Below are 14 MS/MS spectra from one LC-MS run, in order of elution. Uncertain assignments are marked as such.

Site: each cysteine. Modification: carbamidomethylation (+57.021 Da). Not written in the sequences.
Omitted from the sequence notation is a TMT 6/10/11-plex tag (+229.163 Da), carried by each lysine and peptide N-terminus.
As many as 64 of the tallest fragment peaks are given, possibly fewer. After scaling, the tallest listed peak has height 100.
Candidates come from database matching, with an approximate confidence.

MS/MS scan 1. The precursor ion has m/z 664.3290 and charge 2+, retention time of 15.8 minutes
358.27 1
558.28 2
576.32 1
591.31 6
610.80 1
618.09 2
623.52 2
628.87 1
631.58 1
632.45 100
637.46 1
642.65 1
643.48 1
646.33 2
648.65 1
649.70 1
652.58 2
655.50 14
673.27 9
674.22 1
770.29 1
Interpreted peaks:
b4: 673.27
p-H2O²⁺: 655.50
b4 M+1: 674.22
Call: QAEN(+0.98)GM(+15.99)YIR (prob. 55%) or none of these (prob. 45%)

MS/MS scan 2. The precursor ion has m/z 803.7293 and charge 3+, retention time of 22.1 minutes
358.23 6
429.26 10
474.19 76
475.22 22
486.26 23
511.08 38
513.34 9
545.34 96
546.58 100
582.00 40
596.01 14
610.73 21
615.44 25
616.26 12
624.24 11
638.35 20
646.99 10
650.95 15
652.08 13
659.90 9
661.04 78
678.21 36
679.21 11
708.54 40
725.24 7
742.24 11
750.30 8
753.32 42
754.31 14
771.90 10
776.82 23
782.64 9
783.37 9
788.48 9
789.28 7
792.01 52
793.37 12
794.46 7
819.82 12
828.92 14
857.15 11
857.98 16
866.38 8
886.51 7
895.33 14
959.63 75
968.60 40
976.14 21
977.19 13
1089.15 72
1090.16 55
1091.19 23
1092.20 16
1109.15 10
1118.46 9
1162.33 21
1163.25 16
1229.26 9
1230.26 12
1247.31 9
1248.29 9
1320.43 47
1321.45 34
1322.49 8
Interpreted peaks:
y4: 474.19
y6: 678.21
y9: 976.14
y10: 1089.15
y10²⁺: 545.34
y12: 1247.31
y12²⁺: 624.24
y17²⁺: 828.92
b2: 358.23
b4: 486.26
b7: 753.32
b12: 1162.33
b12²⁺: 582.00
b14: 1320.43
b18²⁺: 866.38
b20²⁺: 968.60
y17-H2O²⁺: 819.82
b17-H2O²⁺: 793.37
a7: 725.24
b14²⁺ or y6-NH3: 661.04
y18²⁺ or b18-H2O²⁺: 857.15
y4 M+1: 475.22
y6 M+1: 679.21
b7 M+1: 754.31
y9 M+1: 977.19
y10 M+1: 1090.16
b12 M+1: 1163.25
b14 M+1: 1321.45
Call: GAAGPP(+15.99)GPP(+15.99)GAAGTP(+15.99)GLQGM(+15.99)P(+15.99)GER (prob. 65%) or none of these (prob. 35%)

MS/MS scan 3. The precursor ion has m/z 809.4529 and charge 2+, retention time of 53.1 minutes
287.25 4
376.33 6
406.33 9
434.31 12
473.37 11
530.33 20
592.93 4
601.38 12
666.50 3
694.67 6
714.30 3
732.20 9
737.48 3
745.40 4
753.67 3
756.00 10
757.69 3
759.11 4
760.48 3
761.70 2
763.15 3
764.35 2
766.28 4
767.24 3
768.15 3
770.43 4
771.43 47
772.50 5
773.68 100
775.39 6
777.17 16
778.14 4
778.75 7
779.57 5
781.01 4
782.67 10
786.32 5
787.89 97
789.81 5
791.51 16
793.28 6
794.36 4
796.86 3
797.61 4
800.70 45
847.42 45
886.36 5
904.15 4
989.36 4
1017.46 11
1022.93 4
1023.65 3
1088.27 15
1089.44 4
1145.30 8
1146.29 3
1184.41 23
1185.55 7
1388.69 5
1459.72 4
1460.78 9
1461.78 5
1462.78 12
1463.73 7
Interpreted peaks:
y1: 376.33
y2: 473.37
y3: 530.33
y4: 601.38
y6: 771.43
y10: 1184.41
y10²⁺: 592.93
y11²⁺: 666.50
b1: 287.25
b2: 434.31
b5: 732.20
b6: 847.42
b8: 1017.46
b9: 1088.27
a2: 406.33
p-H2O²⁺: 800.70
y6 M+1: 772.50
b9 M+1: 1089.44
y10 M+1: 1185.55
Call: GFP(+15.99)GQDGLAGPK (prob. 70%) or none of these (prob. 30%)

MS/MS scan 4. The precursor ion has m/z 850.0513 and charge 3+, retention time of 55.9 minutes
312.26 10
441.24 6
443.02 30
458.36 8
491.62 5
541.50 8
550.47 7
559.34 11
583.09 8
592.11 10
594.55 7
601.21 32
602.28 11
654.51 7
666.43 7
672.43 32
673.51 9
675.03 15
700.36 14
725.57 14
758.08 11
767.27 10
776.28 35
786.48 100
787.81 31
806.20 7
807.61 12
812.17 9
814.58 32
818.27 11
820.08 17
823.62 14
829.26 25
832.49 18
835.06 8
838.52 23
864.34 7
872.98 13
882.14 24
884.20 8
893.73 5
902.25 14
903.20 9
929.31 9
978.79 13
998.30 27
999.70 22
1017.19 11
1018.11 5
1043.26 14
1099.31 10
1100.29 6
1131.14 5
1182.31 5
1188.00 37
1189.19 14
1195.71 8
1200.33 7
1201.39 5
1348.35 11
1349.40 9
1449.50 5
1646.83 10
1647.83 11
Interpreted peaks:
y2: 312.26
y3: 441.24
y4: 601.21
y5: 700.36
y6: 902.25
y7: 1017.19
y9²⁺: 594.55
y10: 1348.35
y10²⁺: 675.03
y11: 1449.50
y11²⁺: 725.57
y12²⁺: 776.28
y14²⁺: 882.14
b2: 458.36
b3: 559.34
b4: 672.43
b5: 786.48
b7: 998.30
b8: 1099.31
b13: 1646.83
b18²⁺: 1188.00
y4-H2O: 583.09
y6-H2O: 884.20
y14-H2O²⁺: 872.98
b4-H2O: 654.51
y12-NH3²⁺ or y12-H2O²⁺: 767.27
y4 M+1: 602.28
b4 M+1: 673.51
y6 M+1: 903.20
y7 M+1: 1018.11
b8 M+1: 1100.29
y10 M+1: 1349.40
b13 M+1: 1647.83
Call: EVTINPDTTCGNDW(+15.99)VCEHR (prob. 90%)
Modifications: oxidation on W14

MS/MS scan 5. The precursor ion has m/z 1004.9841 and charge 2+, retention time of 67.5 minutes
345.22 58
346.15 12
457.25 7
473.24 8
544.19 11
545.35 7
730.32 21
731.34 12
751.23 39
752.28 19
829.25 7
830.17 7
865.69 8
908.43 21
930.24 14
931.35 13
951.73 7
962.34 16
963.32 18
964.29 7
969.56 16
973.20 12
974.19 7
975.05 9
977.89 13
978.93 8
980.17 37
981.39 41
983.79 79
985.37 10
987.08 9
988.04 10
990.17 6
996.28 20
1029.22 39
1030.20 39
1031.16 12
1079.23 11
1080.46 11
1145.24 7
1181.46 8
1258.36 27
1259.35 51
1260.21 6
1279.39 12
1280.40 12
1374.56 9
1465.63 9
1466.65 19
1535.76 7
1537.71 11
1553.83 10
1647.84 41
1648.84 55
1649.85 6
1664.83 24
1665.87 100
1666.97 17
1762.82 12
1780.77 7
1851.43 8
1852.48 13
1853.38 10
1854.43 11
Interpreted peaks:
y4: 457.25
y5: 544.19
y6: 730.32
y7: 829.25
y8: 930.24
y9: 1029.22
y11: 1258.36
y14: 1664.83
b1: 345.22
b2: 473.24
b4: 751.23
b6: 980.17
b7: 1079.23
b9: 1279.39
b10: 1465.63
b6-H2O: 962.34
b6-NH3: 963.32
b11-NH3: 1535.76
y6 M+1: 731.34
b4 M+1: 752.28
b6-NH3 M+1: 964.29
b9 M+1: 1280.40
Call: N(+0.98)QYDNDVTVWSPQGR (prob. 98%)
Modifications: deamidation on N1; Protein's organism: Homo sapiens

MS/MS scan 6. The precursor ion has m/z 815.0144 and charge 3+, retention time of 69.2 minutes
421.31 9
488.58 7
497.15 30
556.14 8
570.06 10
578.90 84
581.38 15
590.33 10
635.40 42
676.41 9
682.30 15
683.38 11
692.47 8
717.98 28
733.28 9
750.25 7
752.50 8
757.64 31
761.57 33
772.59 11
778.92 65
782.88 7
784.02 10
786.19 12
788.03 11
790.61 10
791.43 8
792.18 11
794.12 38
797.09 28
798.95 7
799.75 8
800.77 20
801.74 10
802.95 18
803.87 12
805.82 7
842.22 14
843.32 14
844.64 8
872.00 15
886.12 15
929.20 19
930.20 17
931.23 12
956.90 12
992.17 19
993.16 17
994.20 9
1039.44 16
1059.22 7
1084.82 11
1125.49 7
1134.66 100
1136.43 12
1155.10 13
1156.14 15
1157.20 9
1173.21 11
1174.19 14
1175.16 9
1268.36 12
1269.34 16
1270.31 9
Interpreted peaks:
y5: 682.30
y6: 842.22
y7: 929.20
y9: 1173.21
b4: 750.25
b6²⁺: 497.15
b8: 1269.34
b8²⁺: 635.40
b9²⁺: 692.47
b10²⁺: 757.64
b11²⁺: 800.77
b15²⁺: 1084.82
b16²⁺: 1134.66
b16-H2O²⁺: 1125.49
b8 M+1: 1270.31
Call: CAECN(+0.98)QYLDESCTCFVR at M+1 (prob. 50%) or CAECNQ(+0.98)YLDESCTCFVR at M+1 (prob. 20%) or CAECNQYLDESCTCFVR at M+2 (prob. 15%)
Either deamidation, or the instrument picked a heavier isotope.
Protein's organism: Homo sapiens

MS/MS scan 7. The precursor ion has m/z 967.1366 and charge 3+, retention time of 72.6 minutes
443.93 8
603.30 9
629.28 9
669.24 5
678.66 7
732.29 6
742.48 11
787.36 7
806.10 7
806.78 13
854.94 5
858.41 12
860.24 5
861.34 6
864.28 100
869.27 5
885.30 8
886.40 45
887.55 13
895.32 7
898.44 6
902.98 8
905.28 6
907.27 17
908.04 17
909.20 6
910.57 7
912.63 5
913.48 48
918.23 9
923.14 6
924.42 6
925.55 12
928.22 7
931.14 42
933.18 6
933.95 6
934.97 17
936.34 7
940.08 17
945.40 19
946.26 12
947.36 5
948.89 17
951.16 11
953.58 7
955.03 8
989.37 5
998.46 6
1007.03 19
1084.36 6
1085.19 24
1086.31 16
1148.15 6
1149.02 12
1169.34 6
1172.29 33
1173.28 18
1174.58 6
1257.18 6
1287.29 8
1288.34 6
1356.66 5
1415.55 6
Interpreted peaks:
y6: 603.30
y7: 732.29
y8: 860.24
y9: 931.14
y11: 1085.19
y12: 1172.29
y13: 1287.29
y14: 1415.55
y19²⁺: 1007.03
b4: 787.36
b5: 886.40
b7: 1169.34
b10²⁺: 742.48
b11²⁺: 806.78
b12²⁺: 864.28
b13²⁺: 907.27
b18²⁺: 1149.02
b5-NH3: 869.27
a5: 858.41
b5 M+1: 887.55
y11 M+1: 1086.31
y12 M+1: 1173.28
y13 M+1: 1288.34
Call: RCQLVPWSVQQDSPGAQEGCGPGR at M+1 (prob. 90%) or RCQ(+0.98)LVPWSVQQDSPGAQEGCGPGR (prob. 5%)
Either deamidation, or the instrument picked a heavier isotope.
Modifications: only the fixed ones; Protein's organism: Homo sapiens

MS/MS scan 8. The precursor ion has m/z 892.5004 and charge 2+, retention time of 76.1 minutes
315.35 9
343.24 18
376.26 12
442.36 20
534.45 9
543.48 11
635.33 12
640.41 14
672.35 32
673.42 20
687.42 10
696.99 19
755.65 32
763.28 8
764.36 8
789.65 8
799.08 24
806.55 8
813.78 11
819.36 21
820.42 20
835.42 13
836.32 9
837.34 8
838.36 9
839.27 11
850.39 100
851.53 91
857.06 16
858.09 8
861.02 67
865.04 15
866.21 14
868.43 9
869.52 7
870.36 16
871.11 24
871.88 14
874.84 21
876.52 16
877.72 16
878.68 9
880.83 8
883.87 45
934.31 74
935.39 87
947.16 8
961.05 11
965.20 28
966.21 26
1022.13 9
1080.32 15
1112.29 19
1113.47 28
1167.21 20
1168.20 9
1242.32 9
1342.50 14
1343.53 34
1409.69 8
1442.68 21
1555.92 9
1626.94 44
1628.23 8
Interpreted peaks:
y1: 376.26
y3: 534.45
y4: 635.33
y5: 763.28
y6: 850.39
y7: 965.20
y8: 1112.29
y10: 1342.50
b1: 343.24
b2: 442.36
b3: 543.48
b4: 672.35
b5: 819.36
b6: 934.31
y7-H2O: 947.16
a1: 315.35
p-H2O²⁺: 883.87
Call: LVTEFN(+0.98)SQTSAK (prob. 98%)
Modifications: deamidation on N6; Protein's organism: Homo sapiens

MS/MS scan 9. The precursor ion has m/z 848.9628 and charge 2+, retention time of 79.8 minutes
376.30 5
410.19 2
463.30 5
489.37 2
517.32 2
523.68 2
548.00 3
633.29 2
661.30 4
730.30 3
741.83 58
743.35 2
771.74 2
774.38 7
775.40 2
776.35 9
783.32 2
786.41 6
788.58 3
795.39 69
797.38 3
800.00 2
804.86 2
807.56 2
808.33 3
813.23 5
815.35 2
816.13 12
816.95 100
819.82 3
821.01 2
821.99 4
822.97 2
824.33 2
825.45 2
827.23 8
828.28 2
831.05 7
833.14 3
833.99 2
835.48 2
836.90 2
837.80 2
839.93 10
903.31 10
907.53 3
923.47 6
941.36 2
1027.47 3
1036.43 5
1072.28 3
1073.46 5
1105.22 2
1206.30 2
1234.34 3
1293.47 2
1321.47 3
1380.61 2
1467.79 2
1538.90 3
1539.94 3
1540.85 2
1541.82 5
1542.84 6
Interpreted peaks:
y5: 923.47
y6: 1036.43
y10: 1380.61
b5: 661.30
b6: 774.38
b7: 903.31
b10: 1321.47
y4-H2O: 776.35
a5: 633.29
p-H2O²⁺: 839.93
b6 M+1: 775.40
Call: SSSGLLEW(+15.99)ESK (prob. 40%) or none of these (prob. 60%)

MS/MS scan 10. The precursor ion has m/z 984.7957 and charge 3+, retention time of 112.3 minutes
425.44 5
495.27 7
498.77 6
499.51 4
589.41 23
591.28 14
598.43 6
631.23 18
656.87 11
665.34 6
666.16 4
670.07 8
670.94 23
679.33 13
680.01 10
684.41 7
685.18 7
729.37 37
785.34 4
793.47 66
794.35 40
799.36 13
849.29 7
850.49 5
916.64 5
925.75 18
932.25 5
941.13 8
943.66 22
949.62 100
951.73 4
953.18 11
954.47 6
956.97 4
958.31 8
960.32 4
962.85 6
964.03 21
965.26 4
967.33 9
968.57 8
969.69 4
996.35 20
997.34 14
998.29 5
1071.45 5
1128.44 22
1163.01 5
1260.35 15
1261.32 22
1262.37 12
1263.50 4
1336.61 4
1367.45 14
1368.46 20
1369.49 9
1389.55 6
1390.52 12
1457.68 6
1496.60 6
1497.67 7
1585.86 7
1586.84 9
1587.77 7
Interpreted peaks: nothing assigned
Call: not identified

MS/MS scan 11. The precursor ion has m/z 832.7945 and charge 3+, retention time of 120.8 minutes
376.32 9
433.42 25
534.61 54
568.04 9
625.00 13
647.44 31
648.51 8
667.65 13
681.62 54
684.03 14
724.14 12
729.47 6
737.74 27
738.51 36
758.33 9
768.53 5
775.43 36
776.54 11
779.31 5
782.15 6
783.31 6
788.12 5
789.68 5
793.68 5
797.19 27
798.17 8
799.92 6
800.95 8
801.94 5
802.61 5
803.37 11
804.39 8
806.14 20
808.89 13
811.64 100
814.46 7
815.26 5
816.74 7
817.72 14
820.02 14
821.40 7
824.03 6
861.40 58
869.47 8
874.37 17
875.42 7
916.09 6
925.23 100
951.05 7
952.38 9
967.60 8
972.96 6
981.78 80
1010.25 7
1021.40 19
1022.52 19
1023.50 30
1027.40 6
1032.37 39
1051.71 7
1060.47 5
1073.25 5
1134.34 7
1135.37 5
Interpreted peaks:
y1: 376.32
y2: 433.42
y3: 534.61
y4: 647.44
y5: 775.43
y6: 874.37
y7: 1021.40
y16³⁺: 667.65
b5: 803.37
b11²⁺: 737.74
b12²⁺: 811.64
b13²⁺: 861.40
b14²⁺: 925.23
b15²⁺: 981.78
b16²⁺: 1032.37
b8²⁺ or y8²⁺: 568.04
y10²⁺ or b10²⁺: 681.62
b16-NH3²⁺ or b16-H2O²⁺: 1023.50
y4 M+1: 648.51
y5 M+1: 776.54
y6 M+1: 875.42
Call: EHLGHESDNLLFVQITGK at M+1 (prob. 98%)
Modifications: only the fixed ones; Protein's organism: Homo sapiens

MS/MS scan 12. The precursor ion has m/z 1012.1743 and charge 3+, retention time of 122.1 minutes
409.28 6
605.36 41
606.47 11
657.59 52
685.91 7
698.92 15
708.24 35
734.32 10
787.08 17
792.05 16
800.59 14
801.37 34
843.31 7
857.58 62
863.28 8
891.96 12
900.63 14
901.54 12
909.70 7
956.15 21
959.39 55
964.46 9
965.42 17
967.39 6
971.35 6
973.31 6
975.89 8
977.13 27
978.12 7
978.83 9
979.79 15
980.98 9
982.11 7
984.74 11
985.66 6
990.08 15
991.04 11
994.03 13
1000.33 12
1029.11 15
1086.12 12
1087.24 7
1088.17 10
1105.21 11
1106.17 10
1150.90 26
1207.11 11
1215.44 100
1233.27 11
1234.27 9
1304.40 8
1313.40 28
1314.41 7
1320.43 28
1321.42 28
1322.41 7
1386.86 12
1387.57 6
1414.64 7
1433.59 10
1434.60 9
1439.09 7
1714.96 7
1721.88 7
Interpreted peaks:
y3: 409.28
y5: 605.36
y6: 734.32
y7: 863.28
y8: 977.13
y9: 1105.21
y10: 1233.27
y11: 1320.43
y12: 1433.59
b7: 1313.40
b7²⁺: 657.59
b8: 1414.64
b9²⁺: 800.59
b10²⁺: 857.58
b11²⁺: 900.63
b12²⁺: 965.42
b13²⁺: 1029.11
b14²⁺: 1086.12
b15²⁺: 1150.90
b16²⁺: 1215.44
b19²⁺: 1386.86
b11-H2O²⁺: 891.96
b8²⁺ or y12-H2O²⁺: 708.24
b12-H2O²⁺ or b12-NH3²⁺: 956.15
y5 M+1: 606.47
y8 M+1: 978.12
y10 M+1: 1234.27
b7 M+1: 1314.41
y11 M+1: 1321.42
y12 M+1: 1434.60
Call: KYEMTSDTWLSQQNEEPVFSR at M+1 (prob. 98%)
Modifications: only the fixed ones; Protein's organism: Homo sapiens

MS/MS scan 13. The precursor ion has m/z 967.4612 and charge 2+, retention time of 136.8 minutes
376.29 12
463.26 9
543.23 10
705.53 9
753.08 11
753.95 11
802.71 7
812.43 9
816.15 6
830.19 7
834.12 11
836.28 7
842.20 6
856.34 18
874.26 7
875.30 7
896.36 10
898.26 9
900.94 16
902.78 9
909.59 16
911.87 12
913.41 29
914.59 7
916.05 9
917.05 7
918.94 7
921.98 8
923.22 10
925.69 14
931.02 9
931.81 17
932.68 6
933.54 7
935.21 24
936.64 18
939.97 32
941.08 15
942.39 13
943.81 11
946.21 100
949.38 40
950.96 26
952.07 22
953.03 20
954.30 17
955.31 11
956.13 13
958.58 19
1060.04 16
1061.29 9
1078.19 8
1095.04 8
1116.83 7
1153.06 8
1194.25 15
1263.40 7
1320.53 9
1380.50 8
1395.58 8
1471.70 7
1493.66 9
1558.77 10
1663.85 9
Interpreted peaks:
b6: 834.12
b8: 1095.04
b9: 1194.25
b10: 1380.50
b11: 1493.66
b14²⁺: 900.94
y8-H2O: 935.21
b6-H2O: 816.15
b8-NH3: 1078.19
p-H2O²⁺: 958.58
Call: ESGTDDFNVWIGLHD (prob. 99%)
Modifications: only the fixed ones; Protein's organism: Homo sapiens

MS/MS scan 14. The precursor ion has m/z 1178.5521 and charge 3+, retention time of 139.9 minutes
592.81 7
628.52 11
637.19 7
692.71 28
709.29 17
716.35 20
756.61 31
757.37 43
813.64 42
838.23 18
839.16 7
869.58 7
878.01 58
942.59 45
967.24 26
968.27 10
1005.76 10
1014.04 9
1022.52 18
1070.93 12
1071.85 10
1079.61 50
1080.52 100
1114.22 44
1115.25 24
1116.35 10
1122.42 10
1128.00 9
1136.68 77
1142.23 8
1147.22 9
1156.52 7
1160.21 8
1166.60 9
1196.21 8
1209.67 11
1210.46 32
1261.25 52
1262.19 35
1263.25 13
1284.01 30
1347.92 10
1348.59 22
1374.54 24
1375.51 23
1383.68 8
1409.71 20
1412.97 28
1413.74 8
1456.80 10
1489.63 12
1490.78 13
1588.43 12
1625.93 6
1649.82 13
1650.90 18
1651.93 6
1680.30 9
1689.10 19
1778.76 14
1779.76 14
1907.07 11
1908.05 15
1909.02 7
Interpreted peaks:
y6: 709.29
y7: 838.23
y8: 967.24
y9: 1114.22
y10: 1261.25
y11: 1374.54
y12: 1489.63
y14: 1778.76
b2: 716.35
b6²⁺: 592.81
b7²⁺: 628.52
b8: 1383.68
b8²⁺: 692.71
b9²⁺: 757.37
b10: 1625.93
b10²⁺: 813.64
b11²⁺: 878.01
b12²⁺: 942.59
b13²⁺: 1022.52
b14²⁺: 1079.61
b15²⁺: 1136.68
b16²⁺: 1210.46
b17²⁺: 1284.01
b18²⁺: 1348.59
b19²⁺: 1412.97
b14-H2O²⁺: 1070.93
b21-H2O²⁺: 1490.78
a6: 1156.52
b15-NH3²⁺ or b15-H2O²⁺: 1128.00
b6-H2O or y19-NH3²⁺: 1166.60
y7 M+1: 839.16
y8 M+1: 968.27
y9 M+1: 1115.25
y10 M+1: 1262.19
y11 M+1: 1375.51
y14 M+1: 1779.76
Call: EKPPCNAQELEECDIFFEESSSLCR at M+1 (prob. 30%) or EKPPCNAQ(+0.98)ELEECDIFFEESSSLCR (prob. 30%) or EKPPCN(+0.98)AQELEECDIFFEESSSLCR (prob. 15%) or none of these (prob. 25%)

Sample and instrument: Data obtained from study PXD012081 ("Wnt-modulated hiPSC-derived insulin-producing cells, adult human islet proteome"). The biological source of the sample is Homo sapiens. Sample details: run type: fraction series; material: hiPSC-derived pancreatic endocrine cells and adult pancreatic islets (mixed in TMT pool); extract: basic pH reversed-phase peptide fraction. Proteolysis was carried out with trypsin. Note that the data were acquired on Orbitrap Fusion with CID fragmentation. Expect fragment mass errors of up to 0.5 m/z.